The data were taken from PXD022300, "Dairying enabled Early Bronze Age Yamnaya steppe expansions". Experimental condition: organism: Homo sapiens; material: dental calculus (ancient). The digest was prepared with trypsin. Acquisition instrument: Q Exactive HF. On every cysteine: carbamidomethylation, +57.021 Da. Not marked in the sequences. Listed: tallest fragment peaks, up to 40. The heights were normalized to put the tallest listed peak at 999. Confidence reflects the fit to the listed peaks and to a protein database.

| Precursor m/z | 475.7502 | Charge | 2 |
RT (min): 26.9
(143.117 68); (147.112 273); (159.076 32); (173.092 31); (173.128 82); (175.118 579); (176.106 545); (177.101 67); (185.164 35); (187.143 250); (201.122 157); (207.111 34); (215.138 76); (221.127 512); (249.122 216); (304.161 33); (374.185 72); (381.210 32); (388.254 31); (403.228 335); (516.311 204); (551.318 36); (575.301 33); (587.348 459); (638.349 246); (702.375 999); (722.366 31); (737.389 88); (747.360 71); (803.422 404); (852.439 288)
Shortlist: {"FTDAIVER": "99%"}
Chemical formula: C42H67N11O14 | Monoisotopic mass: 949.4869 Da | Intensity explained: 59% | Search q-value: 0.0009 | Observed mass: 949.486 Da | Order taken from the database: none
Ions assigned:
(143.117 68) ?; (147.112 273) ?; (159.076 32) ?; (173.092 31) ?; (173.128 82) ?; (175.118 579) y1; (176.106 545) ?; (177.101 67) ?; (185.164 35) ?; (187.143 250) ?; (201.122 157) ?; (207.111 34) ?; (215.138 76) ?; (221.127 512) a2; (249.122 216) b2; (304.161 33) y2; (374.185 72) ?; (381.210 32) ?; (388.254 31) ?; (403.228 335) y3; (516.311 204) y4; (551.318 36) ?; (575.301 33) ?; (587.348 459) y5; (638.349 246) ?; (702.375 999) y6; (722.366 31) ?; (737.389 88) ?; (747.360 71) ?; (803.422 404) y7; (852.439 288) ?